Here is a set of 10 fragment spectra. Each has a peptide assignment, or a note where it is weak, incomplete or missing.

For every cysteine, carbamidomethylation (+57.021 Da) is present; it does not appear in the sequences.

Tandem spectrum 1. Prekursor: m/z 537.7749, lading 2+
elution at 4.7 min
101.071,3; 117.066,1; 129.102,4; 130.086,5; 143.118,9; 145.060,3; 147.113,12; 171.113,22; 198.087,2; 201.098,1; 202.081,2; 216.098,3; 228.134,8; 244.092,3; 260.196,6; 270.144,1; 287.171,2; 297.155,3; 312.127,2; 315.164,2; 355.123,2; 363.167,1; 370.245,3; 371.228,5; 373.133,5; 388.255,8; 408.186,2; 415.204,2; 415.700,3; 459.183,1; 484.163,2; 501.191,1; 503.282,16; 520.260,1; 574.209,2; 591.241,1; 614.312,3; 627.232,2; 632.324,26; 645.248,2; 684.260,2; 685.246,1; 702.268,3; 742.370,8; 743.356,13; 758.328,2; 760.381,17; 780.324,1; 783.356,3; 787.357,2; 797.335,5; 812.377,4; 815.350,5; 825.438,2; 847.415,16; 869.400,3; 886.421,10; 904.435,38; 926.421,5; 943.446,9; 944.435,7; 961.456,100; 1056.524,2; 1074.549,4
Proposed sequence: LGGSQEDQIK, probability 99%
Molecular formula: C44H75N13O18
Precursor neutral mass: 1073.535 Da
Peak annotations: [(101.071, "imm(Q)"), (117.066, "GS-CO internal"), (129.102, "y_1-H2O"), (130.086, "y_1-NH3"), (143.118, "a_2"), (145.060, "GS internal"), (147.113, "y_1"), (171.113, "b_2"), (198.087, "SQ-H2O internal"), (202.081, "GGS internal"), (216.098, "SQ internal"), (228.134, "b_3"), (244.092, "DQ internal"), (260.196, "y_2"), (287.171, "a_4"), (297.155, "b_4-H2O"), (315.164, "b_4"), (355.123, "QED-H2O internal"), (370.245, "y_3-H2O"), (371.228, "y_3-NH3"), (373.133, "QED internal"), (388.255, "y_3"), (415.204, "y_7-H2O++"), (415.700, "y_7-NH3++"), (501.191, "QEDQ internal"), (503.282, "y_4"), (614.312, "y_5-H2O"), (632.324, "y_5"), (742.370, "y_6-H2O"), (743.356, "y_6-NH3"), (760.381, "y_6"), (787.357, "a_8"), (797.335, "b_8-H2O"), (815.350, "b_8"), (847.415, "y_7"), (886.421, "y_8-H2O"), (904.435, "y_8"), (943.446, "y_9-H2O"), (944.435, "y_9-NH3"), (961.456, "y_9")]

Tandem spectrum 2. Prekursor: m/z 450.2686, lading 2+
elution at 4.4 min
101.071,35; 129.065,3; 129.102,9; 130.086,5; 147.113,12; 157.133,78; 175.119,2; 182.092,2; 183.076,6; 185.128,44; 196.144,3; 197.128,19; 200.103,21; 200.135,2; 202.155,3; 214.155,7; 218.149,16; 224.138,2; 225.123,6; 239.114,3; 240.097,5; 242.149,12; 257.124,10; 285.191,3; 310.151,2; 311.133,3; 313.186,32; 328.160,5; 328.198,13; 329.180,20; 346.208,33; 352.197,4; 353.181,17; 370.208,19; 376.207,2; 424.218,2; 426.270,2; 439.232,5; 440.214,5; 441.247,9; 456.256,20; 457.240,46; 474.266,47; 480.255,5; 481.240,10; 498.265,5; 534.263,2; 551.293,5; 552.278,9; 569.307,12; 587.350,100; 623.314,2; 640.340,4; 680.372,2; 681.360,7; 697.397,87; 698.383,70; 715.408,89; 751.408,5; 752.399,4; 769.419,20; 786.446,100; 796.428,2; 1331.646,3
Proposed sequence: LAQIQQAK, probability 99%
Molecular formula: C39H70N12O12
Precursor neutral mass: 898.523 Da
Peak annotations: [(101.071, "imm(Q)"), (129.102, "y_1-H2O"), (130.086, "y_1-NH3"), (147.113, "y_1"), (157.133, "a_2"), (185.128, "b_2"), (200.103, "AQ internal"), (214.155, "QI-CO internal"), (218.149, "y_2"), (242.149, "QI internal"), (257.124, "QQ internal"), (285.191, "a_3"), (313.186, "b_3"), (328.160, "QQA internal"), (328.198, "y_3-H2O"), (329.180, "y_3-NH3"), (346.208, "y_3"), (370.208, "QIQ internal"), (426.270, "b_4"), (441.247, "AQIQ internal"), (456.256, "y_4-H2O"), (457.240, "y_4-NH3"), (474.266, "y_4"), (498.265, "QIQQ internal"), (587.350, "y_5"), (698.383, "y_6-NH3"), (715.408, "y_6"), (769.419, "y_7-NH3"), (786.446, "y_7")]

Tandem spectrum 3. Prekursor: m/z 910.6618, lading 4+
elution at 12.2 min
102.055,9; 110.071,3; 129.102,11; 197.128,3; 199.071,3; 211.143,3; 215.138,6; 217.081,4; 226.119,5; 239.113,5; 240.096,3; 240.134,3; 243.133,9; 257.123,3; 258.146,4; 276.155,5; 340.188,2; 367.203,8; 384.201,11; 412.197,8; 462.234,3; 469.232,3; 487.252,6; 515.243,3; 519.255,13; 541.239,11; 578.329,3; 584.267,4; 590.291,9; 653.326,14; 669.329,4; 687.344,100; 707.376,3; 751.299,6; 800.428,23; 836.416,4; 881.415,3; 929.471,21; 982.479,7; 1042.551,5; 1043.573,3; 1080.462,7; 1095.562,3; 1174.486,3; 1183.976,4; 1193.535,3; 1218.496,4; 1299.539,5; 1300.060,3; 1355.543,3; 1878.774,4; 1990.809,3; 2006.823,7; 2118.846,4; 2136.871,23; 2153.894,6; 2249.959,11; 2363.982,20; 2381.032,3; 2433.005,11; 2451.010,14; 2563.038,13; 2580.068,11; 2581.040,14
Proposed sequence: QQKPLEECEDDEGVHTEELDSELELPAGWEK, probability 90%
Molecular formula: C154H235N39O61S
Precursor neutral mass: 3638.618 Da
Peak annotations: [(102.055, "imm(E)"), (110.071, "imm(H)"), (129.102, "y_1-H2O"), (199.071, "SE-H2O internal"), (211.143, "PL internal"), (215.138, "LE-CO internal"), (217.081, "SE internal"), (226.119, "PAG internal"), (239.113, "b_2-H2O"), (240.096, "b_2-NH3"), (243.133, "LE internal"), (257.123, "b_2"), (258.146, "y_2-H2O"), (276.155, "y_2"), (340.188, "PLE internal"), (412.197, "PAGW internal"), (462.234, "y_3"), (469.232, "PLEE internal"), (519.255, "y_4"), (541.239, "PAGWE internal"), (578.329, "b_5-NH3"), (590.291, "y_5"), (669.329, "y_6-H2O"), (687.344, "y_6"), (707.376, "b_6-NH3"), (800.428, "y_7"), (836.416, "b_7-NH3"), (929.471, "y_8"), (1042.551, "y_9"), (1299.539, "b_22++"), (1355.543, "b_11-NH3"), (1878.774, "b_16-NH3"), (2006.823, "b_17-H2O"), (2136.871, "b_18-NH3"), (2153.894, "b_18"), (2249.959, "b_19-NH3"), (2363.982, "b_20-H2O"), (2451.010, "b_21-H2O"), (2580.068, "b_22-H2O"), (2581.040, "b_22-NH3")]

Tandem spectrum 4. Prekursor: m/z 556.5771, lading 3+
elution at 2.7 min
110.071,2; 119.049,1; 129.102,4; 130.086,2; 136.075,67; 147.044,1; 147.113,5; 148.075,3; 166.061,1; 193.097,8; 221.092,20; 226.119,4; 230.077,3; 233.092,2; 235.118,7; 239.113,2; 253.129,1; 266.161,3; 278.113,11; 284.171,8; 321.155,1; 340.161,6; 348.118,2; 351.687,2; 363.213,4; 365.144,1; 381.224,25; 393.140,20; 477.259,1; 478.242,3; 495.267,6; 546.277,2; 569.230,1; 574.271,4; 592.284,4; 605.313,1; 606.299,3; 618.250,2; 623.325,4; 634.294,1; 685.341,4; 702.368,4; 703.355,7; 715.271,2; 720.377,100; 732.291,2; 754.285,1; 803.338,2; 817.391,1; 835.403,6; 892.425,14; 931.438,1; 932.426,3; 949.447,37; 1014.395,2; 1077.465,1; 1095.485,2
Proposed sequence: THTGEKPYTCECGK, probability 90%
Molecular formula: C68H106N20O25S2
Precursor neutral mass: 1666.709 Da
Peak annotations: [(110.071, "imm(H)"), (129.102, "y_1-H2O"), (130.086, "y_1-NH3"), (136.075, "imm(Y)"), (147.113, "y_1"), (239.113, "b_2"), (340.161, "b_3"), (754.285, "y_6"), (1014.395, "y_8")]

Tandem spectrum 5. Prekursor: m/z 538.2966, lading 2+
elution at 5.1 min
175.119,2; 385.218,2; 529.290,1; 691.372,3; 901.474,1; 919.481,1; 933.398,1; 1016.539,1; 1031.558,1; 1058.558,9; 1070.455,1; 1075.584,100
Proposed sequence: RLDTSLGSAR, probability 90%
Molecular formula: C43H78N16O16
Precursor neutral mass: 1074.579 Da
Peak annotations: [(175.119, "y_1"), (385.218, "b_3"), (529.290, "prec-H2O++"), (691.372, "y_7"), (901.474, "b_9"), (919.481, "y_9"), (1075.584, "prec")]

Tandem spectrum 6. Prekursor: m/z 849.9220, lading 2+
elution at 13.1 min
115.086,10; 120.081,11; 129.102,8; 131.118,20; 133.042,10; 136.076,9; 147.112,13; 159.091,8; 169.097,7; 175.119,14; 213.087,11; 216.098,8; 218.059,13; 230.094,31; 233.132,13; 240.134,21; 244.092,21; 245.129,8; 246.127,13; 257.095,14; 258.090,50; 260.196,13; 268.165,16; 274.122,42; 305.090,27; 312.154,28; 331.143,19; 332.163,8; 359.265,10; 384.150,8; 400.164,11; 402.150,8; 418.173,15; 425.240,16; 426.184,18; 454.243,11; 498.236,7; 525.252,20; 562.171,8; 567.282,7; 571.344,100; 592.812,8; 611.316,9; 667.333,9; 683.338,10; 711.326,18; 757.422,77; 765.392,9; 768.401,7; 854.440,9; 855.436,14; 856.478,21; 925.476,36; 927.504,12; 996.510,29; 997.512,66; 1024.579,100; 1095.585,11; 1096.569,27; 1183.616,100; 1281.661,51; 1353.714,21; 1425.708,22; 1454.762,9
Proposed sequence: LCGSPCPAVWPDVIK, probability 60% or ICGSPCPAVWPDVIK, probability 35%
Mass alone cannot separate the I and L versions.
Precursor neutral mass: 1697.829 Da
Peak annotations under the best match: [(129.102, "y_1-H2O"), (133.042, "imm(C(cam))"), (147.112, "y_1"), (159.091, "imm(W)"), (246.127, "a_2"), (260.196, "y_2"), (268.165, "PAV internal"), (274.122, "b_2"), (305.090, "CGS internal"), (312.154, "PDV internal"), (331.143, "b_3"), (359.265, "y_3"), (400.164, "b_4-H2O"), (418.173, "b_4"), (425.240, "PDVI internal"), (454.243, "PAVW internal"), (498.236, "VWPD internal"), (571.344, "y_5"), (592.812, "y_10++"), (711.326, "PCPAVW internal"), (757.422, "y_6"), (1024.579, "y_9"), (1281.661, "y_11"), (1425.708, "y_13")]

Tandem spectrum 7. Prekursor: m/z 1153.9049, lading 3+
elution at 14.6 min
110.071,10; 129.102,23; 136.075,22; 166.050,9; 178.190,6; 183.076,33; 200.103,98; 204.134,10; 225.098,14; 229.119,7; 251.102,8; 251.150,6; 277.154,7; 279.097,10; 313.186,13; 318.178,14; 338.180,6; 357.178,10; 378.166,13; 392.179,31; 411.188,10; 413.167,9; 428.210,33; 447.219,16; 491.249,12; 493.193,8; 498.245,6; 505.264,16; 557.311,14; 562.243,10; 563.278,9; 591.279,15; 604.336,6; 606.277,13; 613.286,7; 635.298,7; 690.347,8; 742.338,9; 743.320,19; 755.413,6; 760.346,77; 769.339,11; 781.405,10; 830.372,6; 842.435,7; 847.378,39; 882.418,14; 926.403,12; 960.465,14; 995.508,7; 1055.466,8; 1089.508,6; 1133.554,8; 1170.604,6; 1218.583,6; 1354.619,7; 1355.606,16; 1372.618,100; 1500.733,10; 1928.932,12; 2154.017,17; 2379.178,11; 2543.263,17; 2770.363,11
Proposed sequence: AQLDYVDLYLIHSPMSLKPGEELSPTDENGK, probability 99%
Molecular formula: C153H239N37O52S
Precursor neutral mass: 3458.693 Da
Peak annotations: [(110.071, "imm(H)"), (129.102, "y_1-H2O"), (136.075, "imm(Y)"), (183.076, "b_2-NH3"), (200.103, "b_2"), (204.134, "y_2"), (225.098, "HS internal"), (229.119, "LD internal"), (251.102, "DY-CO internal"), (251.150, "IH internal"), (277.154, "LY internal"), (279.097, "DY internal"), (313.186, "b_3"), (318.178, "y_3"), (338.180, "IHS internal"), (357.178, "QLD internal"), (378.166, "DYV internal"), (392.179, "LDY internal"), (411.188, "b_4-NH3"), (413.167, "PGEE internal"), (428.210, "b_4"), (447.219, "y_4"), (491.249, "LDYV internal"), (493.193, "DYVD internal"), (505.264, "DLYL internal"), (557.311, "PMSLK internal"), (562.243, "y_5"), (563.278, "a_5"), (591.279, "b_5"), (613.286, "PGEELS internal"), (690.347, "b_6"), (742.338, "y_7-H2O"), (743.320, "y_7-NH3"), (760.346, "y_7"), (847.378, "y_8"), (960.465, "y_9"), (1089.508, "y_10"), (1133.554, "y_21++"), (1354.619, "y_13-H2O"), (1355.606, "y_13-NH3"), (1372.618, "y_13"), (1500.733, "y_14"), (1928.932, "y_18"), (2379.178, "y_22"), (2770.363, "y_25")]

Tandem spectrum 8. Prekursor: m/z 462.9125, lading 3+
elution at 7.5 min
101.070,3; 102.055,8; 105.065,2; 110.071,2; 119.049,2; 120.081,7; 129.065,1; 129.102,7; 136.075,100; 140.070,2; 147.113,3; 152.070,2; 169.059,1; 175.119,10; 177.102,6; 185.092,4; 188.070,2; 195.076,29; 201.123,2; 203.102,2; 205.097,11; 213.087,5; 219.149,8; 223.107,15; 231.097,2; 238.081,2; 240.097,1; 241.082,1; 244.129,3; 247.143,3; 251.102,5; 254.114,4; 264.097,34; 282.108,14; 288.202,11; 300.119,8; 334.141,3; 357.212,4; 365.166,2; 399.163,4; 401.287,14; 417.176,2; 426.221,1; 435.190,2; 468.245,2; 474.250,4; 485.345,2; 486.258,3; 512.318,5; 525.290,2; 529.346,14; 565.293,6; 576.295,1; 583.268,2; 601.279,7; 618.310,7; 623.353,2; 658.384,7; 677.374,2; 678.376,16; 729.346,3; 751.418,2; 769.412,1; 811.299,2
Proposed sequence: KDLEDQEQLLR, probability 99%
Molecular formula: C58H99N17O22
Precursor neutral mass: 1385.716 Da
Peak annotations: [(101.070, "imm(Q)"), (102.055, "imm(E)"), (175.119, "y_1"), (244.129, "b_2"), (288.202, "y_2"), (357.212, "b_3"), (401.287, "y_3"), (468.245, "b_4-H2O"), (486.258, "b_4"), (512.318, "y_4-NH3"), (529.346, "y_4"), (583.268, "b_5-H2O"), (601.279, "b_5"), (658.384, "y_5"), (729.346, "b_6"), (769.412, "y_6-NH3")]

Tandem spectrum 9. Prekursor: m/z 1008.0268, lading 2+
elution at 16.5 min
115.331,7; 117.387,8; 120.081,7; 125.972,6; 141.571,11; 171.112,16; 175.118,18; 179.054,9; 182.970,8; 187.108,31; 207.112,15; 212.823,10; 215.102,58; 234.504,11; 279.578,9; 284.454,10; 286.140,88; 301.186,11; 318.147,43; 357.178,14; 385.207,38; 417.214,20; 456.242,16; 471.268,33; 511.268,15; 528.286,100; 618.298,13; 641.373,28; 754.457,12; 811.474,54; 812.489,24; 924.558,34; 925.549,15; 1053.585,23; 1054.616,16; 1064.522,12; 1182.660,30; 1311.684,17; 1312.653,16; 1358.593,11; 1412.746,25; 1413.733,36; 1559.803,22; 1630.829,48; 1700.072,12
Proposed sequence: DVAVAFTEEELGLLGPAQR, probability 99%
Molecular formula: C89H143N23O30
Precursor neutral mass: 2014.039 Da
Peak annotations: [(120.081, "imm(F)"), (171.112, "VA internal"), (175.118, "y_1"), (187.108, "a_2"), (215.102, "b_2"), (286.140, "b_3"), (385.207, "b_4"), (456.242, "b_5"), (471.268, "y_4"), (511.268, "y_5-NH3"), (528.286, "y_5"), (641.373, "y_6"), (754.457, "y_7"), (811.474, "y_8"), (924.558, "y_9"), (1053.585, "y_10"), (1182.660, "y_11"), (1311.684, "y_12"), (1412.746, "y_13"), (1559.803, "y_14"), (1630.829, "y_15")]

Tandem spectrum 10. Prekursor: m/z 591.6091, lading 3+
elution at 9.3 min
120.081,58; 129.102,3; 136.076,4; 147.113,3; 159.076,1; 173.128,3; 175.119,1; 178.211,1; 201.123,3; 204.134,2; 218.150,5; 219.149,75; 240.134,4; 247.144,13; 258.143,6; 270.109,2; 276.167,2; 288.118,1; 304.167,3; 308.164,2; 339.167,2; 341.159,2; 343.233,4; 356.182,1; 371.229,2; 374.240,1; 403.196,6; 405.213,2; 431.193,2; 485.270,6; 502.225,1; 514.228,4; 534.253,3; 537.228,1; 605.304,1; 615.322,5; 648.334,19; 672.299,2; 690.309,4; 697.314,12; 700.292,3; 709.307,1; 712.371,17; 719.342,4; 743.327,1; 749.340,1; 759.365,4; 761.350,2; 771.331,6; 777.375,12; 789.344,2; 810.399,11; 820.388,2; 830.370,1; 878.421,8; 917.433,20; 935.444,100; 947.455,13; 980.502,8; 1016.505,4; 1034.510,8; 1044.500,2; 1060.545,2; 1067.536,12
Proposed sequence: IPGSHGCIMADEMGLGK, probability 90%
Molecular formula: C73H121N21O24S3
Precursor neutral mass: 1771.805 Da
Peak annotations: [(129.102, "y_1-H2O"), (147.113, "y_1"), (204.134, "y_2"), (374.240, "y_4"), (700.292, "b_13++"), (709.307, "b_7"), (820.388, "y_8"), (830.370, "y_16++")]

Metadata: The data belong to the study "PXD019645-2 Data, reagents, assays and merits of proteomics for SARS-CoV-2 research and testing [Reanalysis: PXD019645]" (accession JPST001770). The peptides result from digestion with trypsin. Data acquired on Orbitrap Fusion Lumos.